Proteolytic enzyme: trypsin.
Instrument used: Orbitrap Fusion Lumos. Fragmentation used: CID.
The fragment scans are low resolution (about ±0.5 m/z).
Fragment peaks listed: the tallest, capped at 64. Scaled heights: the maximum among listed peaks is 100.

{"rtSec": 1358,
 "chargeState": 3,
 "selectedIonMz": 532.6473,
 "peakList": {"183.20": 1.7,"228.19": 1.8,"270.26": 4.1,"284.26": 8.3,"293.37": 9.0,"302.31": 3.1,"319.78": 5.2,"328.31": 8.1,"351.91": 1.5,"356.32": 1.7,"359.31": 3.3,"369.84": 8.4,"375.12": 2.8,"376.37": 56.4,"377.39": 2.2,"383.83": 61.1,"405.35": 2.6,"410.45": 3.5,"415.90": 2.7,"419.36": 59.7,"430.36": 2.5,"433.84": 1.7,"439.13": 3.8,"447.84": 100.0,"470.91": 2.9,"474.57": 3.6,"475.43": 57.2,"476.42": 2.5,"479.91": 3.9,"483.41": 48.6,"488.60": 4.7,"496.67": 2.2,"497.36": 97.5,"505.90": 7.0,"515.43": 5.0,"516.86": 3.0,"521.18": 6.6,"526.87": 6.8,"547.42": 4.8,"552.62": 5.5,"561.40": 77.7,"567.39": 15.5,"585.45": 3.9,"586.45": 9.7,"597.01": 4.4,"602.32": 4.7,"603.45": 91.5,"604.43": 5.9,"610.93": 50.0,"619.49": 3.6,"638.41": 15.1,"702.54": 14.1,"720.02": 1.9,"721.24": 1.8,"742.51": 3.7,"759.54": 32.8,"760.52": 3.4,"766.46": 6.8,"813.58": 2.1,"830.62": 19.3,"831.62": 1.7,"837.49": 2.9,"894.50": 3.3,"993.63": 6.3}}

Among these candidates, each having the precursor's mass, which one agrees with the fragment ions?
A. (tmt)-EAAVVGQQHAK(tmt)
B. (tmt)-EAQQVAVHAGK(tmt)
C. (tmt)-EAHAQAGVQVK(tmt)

C
In terms of matched b and y ions, the counts are 6 for A, 5 for B and 28 for C.

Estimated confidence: high, 99%
Explained peaks: 284.26 = b3²⁺; 302.31 = y3²⁺; 319.78 = b4²⁺; 376.37 = y1; 377.39 = y1 isotope; 383.83 = b5²⁺; 415.90 = y6²⁺; 419.36 = b6²⁺; 430.36 = b2; 447.84 = b7²⁺; 475.43 = y2; 476.42 = y2 isotope; 479.91 = y7²⁺; 497.36 = b8²⁺; 515.43 = y8²⁺; 561.40 = b9²⁺; 567.39 = b3; 585.45 = y3-H2O; 586.45 = y3-NH3; 603.45 = y3; 604.43 = y3 isotope; 610.93 = b10²⁺; 619.49 = y10²⁺; 638.41 = b4; 702.54 = y4; 742.51 = y5-NH3; 759.54 = y5; 760.52 = y5 isotope; 766.46 = b5; 813.58 = y6-NH3; 830.62 = y6; 831.62 = y6 isotope; 837.49 = b6; 894.50 = b7; 993.63 = b8